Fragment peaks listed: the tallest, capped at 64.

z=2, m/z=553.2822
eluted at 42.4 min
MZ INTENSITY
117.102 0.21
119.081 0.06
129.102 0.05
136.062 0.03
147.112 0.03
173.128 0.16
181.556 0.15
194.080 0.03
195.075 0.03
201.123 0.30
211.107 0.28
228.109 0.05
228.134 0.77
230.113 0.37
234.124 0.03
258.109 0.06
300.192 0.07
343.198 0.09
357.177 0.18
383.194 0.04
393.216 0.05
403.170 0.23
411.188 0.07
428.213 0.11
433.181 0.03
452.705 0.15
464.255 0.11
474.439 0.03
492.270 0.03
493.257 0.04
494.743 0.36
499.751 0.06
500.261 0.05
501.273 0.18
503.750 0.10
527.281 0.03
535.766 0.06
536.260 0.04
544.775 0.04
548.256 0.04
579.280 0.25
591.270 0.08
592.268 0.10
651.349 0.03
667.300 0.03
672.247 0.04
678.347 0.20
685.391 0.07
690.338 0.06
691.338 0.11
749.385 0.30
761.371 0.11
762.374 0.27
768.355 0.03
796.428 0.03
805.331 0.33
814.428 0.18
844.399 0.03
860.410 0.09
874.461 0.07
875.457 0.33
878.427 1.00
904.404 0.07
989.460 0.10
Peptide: VQEAVDAM(ox)VK (0.99)
Modifications: oxidation on M8
Elemental formula: C46H80N12O17S
Error: +1.2 ppm
Explained intensity: 55%
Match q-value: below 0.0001
Protein: Protein FAM136A (Fam136a, Q9CR98)
Species: Mus musculus
Order not shown by the fragments: M8-V9
Matched peaks: 129.102: y1-H2O, 147.112: y1, 211.107: b2-NH3, 228.134: b2, 230.113: int(QE-CO), 258.109: int(QE), 357.177: b3, 393.216: y3, 411.188: b4-NH3, 428.213: b4, 464.255: y4, 494.743: y9-H2O^2, 503.750: y9^2, 527.281: b5, 579.280: y5, 678.347: y6, 685.391: y7-CH4SO, 749.385: y7, 814.428: y8-CH4SO, 860.410: y8-H2O, 878.427: y8, 989.460: y9-NH3

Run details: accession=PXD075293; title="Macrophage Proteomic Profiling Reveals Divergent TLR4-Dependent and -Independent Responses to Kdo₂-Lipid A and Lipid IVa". The sample under study is from Mus musculus. Experimental condition: strain: immortalized bone-marrow-derived macrophages (iBMDM); material: cells; genotype: wild type; treatment: Pam3CSK4 priming then transfected Kdo2-lipid A (double stimulation); time: 6 h priming then 24 h transfection. Proteins were subjected to digestion with trypsin. MS2 spectra: HCD, acquired on LTQ Orbitrap Elite.